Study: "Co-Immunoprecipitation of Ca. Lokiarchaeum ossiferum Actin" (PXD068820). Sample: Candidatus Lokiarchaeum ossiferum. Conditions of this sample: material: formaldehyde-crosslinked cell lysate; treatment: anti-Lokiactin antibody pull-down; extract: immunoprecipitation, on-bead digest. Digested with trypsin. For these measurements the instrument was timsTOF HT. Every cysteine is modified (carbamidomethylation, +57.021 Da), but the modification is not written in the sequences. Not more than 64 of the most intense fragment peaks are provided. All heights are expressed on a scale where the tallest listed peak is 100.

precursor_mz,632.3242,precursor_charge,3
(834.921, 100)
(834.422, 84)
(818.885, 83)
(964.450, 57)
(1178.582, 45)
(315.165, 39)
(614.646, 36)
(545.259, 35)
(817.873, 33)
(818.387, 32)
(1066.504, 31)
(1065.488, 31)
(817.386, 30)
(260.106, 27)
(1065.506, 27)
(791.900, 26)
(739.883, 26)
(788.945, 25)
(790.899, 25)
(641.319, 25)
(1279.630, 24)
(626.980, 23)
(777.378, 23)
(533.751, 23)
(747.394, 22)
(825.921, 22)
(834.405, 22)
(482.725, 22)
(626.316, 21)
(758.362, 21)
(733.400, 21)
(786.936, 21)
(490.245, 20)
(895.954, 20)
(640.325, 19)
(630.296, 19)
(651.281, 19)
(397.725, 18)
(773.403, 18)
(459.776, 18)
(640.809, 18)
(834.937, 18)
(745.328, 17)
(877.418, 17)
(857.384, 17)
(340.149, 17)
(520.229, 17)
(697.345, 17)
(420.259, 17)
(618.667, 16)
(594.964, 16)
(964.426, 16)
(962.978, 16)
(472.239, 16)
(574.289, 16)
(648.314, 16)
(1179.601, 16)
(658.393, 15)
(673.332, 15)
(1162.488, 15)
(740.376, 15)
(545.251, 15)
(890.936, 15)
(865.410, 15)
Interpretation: NLSSTLTLTSTQYNSHK, probability 0.99
Mass error: +4.0 ppm
Intensity explained: 35%
Precursor neutral mass: 1893.951 Da
Cleavage: one end was not made by the enzyme
Fragment ions: 834.921 (y(15)++ iso1) | 834.422 (y(15)++) | 964.450 (y(8)+) | 1178.582 (y(10)+) | 315.165 (b(3)+) | 1065.488 (y(9)+) | 790.899 (y(14)++) | 1279.630 (y(11)+) | 747.394 (y(13)++) | 482.725 (y(8)++) | 626.316 (precursor-H2O+++) | 758.362 (y(6)-H2O+) | 640.325 (y(11)++) | 630.296 (y(5)-H2O+) | 877.418 (y(7)+) | 648.314 (y(5)+)